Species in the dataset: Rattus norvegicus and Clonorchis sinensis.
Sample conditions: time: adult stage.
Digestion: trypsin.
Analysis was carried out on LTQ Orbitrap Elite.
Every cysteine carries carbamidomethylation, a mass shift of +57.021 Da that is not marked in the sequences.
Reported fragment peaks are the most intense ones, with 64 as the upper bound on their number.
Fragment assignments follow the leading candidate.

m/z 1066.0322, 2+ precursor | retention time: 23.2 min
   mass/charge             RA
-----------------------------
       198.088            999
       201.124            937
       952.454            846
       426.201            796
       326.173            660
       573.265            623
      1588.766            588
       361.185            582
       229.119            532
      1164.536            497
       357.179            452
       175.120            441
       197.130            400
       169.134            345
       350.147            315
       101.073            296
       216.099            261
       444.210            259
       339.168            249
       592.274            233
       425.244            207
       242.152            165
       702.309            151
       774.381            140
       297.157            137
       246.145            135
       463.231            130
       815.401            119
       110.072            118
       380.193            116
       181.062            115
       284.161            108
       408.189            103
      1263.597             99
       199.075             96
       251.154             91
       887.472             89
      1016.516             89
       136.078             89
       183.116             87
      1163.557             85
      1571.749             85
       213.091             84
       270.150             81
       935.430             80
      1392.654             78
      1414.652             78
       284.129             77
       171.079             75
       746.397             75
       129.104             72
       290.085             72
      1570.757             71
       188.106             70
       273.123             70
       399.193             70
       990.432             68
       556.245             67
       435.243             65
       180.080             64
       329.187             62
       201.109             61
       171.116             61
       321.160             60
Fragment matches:
y1 +R	175.120
y3 +AD	361.185
y5 +PD	573.265
y6 +E	702.309
y7 +I	815.401
y8 +H	952.454
y10 +PD	1164.536
y11 +V	1263.597
y12 +E	1392.654
y14 +PV	1588.766
b2 +DL	229.119
b3 +Q	357.179
b4 +S	444.210
y2-NH3	273.123
y8-NH3	935.430
y14-H2O	1570.757
y14-NH3	1571.749
b3-H2O	339.168
b4-H2O	426.201
a2	201.124
a3	329.187
int. VP-CO	169.134
int. VP	197.130
int. QS-H2O	198.088
int. QS	216.099
int. LQ	242.152
int. SVP	284.161
int. PVE	326.173
int. PDH	350.147
int. HIE	380.193
int. VPVE	425.244
int. PDHI	463.231
int. PDHIE	592.274
imm Q	101.073
imm H	110.072
What it could be:
* DLQSVPVEVPDHIEPDADR (99%)
Modified residues: none
Chemical formula: C91H143N25O34
Calculated monoisotopic mass: 2130.0229 Da
Precursor mass error: +12.6 ppm
Matched intensity: 83%
Cleavages seen: 13 of 18